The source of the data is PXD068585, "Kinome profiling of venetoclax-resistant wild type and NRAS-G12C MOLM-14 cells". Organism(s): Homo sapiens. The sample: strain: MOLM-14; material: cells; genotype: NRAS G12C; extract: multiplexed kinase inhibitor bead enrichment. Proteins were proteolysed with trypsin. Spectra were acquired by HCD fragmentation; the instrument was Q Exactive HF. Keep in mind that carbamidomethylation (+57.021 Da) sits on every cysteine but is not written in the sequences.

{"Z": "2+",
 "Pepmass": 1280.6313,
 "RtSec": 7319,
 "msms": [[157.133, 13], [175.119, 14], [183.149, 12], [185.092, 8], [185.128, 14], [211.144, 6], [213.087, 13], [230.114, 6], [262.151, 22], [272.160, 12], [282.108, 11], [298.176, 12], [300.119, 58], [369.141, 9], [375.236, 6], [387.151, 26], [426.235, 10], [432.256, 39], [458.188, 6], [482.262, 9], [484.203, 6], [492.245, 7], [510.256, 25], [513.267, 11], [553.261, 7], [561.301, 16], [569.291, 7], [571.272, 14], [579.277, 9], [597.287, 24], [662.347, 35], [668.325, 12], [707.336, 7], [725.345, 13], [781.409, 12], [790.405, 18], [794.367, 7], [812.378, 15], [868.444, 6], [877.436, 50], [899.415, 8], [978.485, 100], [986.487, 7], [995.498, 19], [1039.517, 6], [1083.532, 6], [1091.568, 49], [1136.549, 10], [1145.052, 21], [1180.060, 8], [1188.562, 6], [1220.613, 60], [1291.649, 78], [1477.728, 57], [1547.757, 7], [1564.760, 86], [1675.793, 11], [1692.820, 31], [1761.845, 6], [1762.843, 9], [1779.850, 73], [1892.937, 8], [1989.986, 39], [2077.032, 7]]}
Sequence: AISPDSPISQSWAEITSQTEGLSR
Certainty: 0.99
Calculated monoisotopic mass: 2559.2453 Da
Intensity explained: 91%
Backbone bonds with an ion: 21 of 23
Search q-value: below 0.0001
Source protein: Tyrosine-protein kinase Fes/Fps (FES, P07332)
Residues: 62-85
Observed mass: 2559.248 Da
Ion assignments:
a2 157.13
y1 175.12
internal PI-CO 183.15
internal SP 185.09
b2 185.13
internal PI 211.14
internal PD 213.09
internal QT 230.11
y2 262.15
b3 272.16
internal SPD-H2O 282.11
internal ISP 298.18
internal SPD 300.12
y3 375.24
internal SPDS 387.15
internal PISQ 426.24
y4 432.26
internal PDSPI 510.26
internal PISQS 513.27
b6-H2O 553.26
y5 561.30
b6 571.27
internal PDSPIS 597.29
y6 662.35
b7 668.33
b8 781.41
y7 790.41
b9 868.44
y8 877.44
y9 978.49
y18-H2O²⁺ 986.49
y18²⁺ 995.50
b11 1083.53
y10 1091.57
y21-NH3²⁺ 1136.55
y21²⁺ 1145.05
y22-NH3²⁺ 1180.06
y22²⁺ 1188.56
y11 1220.61
y12 1291.65
y13 1477.73
y14 1564.76
y15-NH3 1675.79
y15 1692.82
y16-H2O 1761.85
y16-H2O M+1 1762.84
y16 1779.85
y17 1892.94
y18 1989.99
y19 2077.03